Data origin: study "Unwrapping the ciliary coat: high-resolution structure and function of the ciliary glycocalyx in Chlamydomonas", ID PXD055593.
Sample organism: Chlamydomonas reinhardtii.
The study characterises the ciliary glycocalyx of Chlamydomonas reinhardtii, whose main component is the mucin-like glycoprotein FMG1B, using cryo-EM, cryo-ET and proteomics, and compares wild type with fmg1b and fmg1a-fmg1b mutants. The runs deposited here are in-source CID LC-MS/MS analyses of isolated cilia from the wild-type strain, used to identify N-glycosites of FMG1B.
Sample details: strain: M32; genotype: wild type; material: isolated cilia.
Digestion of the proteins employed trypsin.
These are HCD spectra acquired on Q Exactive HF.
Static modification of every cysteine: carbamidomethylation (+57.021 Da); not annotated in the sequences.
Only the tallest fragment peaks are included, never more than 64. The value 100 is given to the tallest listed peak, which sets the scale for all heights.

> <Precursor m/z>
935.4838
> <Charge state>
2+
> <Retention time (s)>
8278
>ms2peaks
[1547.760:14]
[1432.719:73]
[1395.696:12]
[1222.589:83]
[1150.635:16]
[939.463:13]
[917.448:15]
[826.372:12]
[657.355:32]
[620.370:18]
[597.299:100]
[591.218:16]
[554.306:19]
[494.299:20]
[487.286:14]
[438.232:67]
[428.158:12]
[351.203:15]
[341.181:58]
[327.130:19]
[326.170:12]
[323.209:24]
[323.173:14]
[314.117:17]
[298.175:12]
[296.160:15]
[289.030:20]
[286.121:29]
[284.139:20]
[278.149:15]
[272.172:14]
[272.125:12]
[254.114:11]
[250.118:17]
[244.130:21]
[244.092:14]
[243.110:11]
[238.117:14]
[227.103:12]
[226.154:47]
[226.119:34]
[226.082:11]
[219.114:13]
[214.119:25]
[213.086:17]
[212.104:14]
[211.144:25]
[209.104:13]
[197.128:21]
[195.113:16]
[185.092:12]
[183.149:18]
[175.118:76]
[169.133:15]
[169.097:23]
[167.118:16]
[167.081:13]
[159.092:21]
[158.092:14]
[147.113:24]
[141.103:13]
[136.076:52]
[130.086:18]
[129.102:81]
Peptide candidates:
- PPKDPLPWLNDGTTYR [0.99]
Modified residues: none | Molecular formula: C86H128N22O25 | Theoretical neutral mass: 1868.9421 Da | Explained intensity: 42% | Bonds covered: 8 of 15 | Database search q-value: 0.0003 | Species: Chlamydomonas reinhardtii | Termini: one end was not made by the enzyme | Order taken from the database: P5-L6, P7-W8, N10-D11, G12-Y15
Fragment assignments:
136.076,imm. Y
158.092,y1-NH3
159.092,imm. W
167.118,a2
175.118,y1
195.113,b2
323.209,b3
326.170,int(DPL)
341.181,int(PKD)
438.232,b4
597.299,y5
826.372,y7
939.463,y8
1222.589,y10
1432.719,y12
1547.760,y13